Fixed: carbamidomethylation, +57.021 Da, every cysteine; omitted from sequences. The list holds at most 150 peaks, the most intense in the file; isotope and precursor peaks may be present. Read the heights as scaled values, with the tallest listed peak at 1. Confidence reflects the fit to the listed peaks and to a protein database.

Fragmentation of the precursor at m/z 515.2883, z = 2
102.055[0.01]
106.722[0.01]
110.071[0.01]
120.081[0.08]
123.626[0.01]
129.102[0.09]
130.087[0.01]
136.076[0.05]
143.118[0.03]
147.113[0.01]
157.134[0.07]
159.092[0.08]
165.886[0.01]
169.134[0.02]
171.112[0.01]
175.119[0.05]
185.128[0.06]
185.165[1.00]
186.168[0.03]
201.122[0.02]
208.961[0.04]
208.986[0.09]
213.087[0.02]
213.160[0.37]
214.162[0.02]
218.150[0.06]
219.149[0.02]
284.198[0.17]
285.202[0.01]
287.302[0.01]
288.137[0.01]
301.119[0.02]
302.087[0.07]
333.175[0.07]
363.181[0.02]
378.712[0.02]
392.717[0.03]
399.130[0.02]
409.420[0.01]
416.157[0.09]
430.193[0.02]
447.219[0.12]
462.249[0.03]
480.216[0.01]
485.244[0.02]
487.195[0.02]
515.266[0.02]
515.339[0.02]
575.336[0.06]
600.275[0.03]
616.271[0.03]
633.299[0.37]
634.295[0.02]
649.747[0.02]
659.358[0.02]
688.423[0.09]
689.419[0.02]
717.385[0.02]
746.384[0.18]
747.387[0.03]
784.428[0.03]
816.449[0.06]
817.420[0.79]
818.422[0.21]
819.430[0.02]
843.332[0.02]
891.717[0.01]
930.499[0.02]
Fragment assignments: 147.113 [y1]; 218.150 [y2]; 333.175 [y3]; 447.219 [y4]; 633.299 [y5]; 746.384 [y6]; 817.420 [y7]; 930.499 [y8]; 213.160 [b2]; 284.198 [b3]; 129.102 [y1-H2O]; 130.087 [y1-NH3]; 201.122 [y2-NH3]; 430.193 [y4-NH3]; 616.271 [y5-NH3]; 185.165 [a2]; 157.134 [internal IA-CO]; 185.128 [internal IA]; 416.157 [internal WND]; 487.195 [internal WNDA]; 159.092 [immonium W]; 186.168 [a2 isotope]; 214.162 [b2 isotope]; 285.202 [b3 isotope]; 747.387 [y6 isotope]; 818.422 [y7 isotope]; 819.430 [y7 2nd isotope]
Suggested sequence: VIAIWNDAK (99%)
Chemical formula: C48H76N12O13
Precursor error: -3.3 ppm
Taxon: Liquorilactobacillus hordei
Order not fixed by the main ion series: none

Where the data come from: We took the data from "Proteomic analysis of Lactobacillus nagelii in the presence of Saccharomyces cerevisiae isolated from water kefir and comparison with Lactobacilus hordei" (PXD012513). Cultures TCA-precipitated, acetone washed, urea lysis with glass-bead disruption, DTT reduction, chloroacetamide alkylation, trypsin digestion, C18 desalting; nanoLC C18 120 min gradient on Q Exactive HF, data-dependent HCD, label-free. Recorded for this sample: organism: Liquorilactobacillus hordei; strain: TMW 1.1822; material: whole culture cells; treatment: none (single culture); time: 10 hour; medium: water kefir medium. The digestion used trypsin. Instrument: Q Exactive HF (fragmentation by HCD).